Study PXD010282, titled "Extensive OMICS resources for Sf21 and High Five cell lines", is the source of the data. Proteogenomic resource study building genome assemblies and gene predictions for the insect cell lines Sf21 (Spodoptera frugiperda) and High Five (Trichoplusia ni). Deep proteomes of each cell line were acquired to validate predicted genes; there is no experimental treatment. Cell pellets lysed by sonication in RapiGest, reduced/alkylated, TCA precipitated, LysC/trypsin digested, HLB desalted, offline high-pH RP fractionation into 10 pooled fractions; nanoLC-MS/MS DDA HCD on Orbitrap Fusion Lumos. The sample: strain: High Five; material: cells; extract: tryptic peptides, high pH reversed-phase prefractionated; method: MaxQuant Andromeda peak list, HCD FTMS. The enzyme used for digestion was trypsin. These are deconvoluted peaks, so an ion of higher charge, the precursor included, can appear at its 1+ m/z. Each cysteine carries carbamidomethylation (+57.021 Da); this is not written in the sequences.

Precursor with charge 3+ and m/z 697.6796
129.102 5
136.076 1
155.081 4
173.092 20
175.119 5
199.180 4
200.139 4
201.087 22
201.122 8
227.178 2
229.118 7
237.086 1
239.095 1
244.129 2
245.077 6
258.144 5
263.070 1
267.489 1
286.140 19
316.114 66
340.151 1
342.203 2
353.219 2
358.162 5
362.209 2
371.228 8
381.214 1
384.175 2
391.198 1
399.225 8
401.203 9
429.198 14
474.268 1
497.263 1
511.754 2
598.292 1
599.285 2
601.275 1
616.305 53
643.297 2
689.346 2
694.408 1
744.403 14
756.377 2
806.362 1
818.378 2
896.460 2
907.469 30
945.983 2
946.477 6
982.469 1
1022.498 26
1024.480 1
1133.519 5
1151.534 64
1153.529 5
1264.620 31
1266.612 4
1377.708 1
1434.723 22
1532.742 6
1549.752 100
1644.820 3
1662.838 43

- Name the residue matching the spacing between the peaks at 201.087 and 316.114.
  A gap of 115.027 fits aspartate (D), residue mass 115.027.

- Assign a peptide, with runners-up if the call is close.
  AEDLIN[Deamidated]GLIEDYKPQSER - 99%

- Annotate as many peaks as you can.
  136.076 Imm-Y
173.092 a(2)
175.119 y(1)
199.180 int. LI-CO
201.087 b(2)
201.122 int. DL-CO
227.178 int. LI
229.118 int. DL
245.077 int. ED
286.140 int. IN[Deamidated]G
316.114 b(3)
340.151 int. EDL-H2O
342.203 int. DLI
358.162 int. EDL
391.198 y(3)
399.225 int. LIN[Deamidated]G
401.203 a(4)
429.198 b(4)
511.754 y(8)^2+
598.292 y(5)-H2O
599.285 y(5)-NH3
616.305 y(5)
689.346 y(11)^2+
744.403 y(6)
907.469 y(7)
945.983 y(16)^2+
1022.498 y(8)
1133.519 y(9)-H2O
1151.534 y(9)
1264.620 y(10)
1377.708 y(11)
1434.723 y(12)
1532.742 y(13)-NH3
1549.752 y(13)
1644.820 y(14)-H2O
1662.838 y(14)

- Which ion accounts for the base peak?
  m/z 1549.752 is identified as y(13), representing the last 13 residues (NGLIEDYKPQSER), charge 1+.

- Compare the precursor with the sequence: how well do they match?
  Calculated m/z 697.6795 implies an error of +0.1 ppm.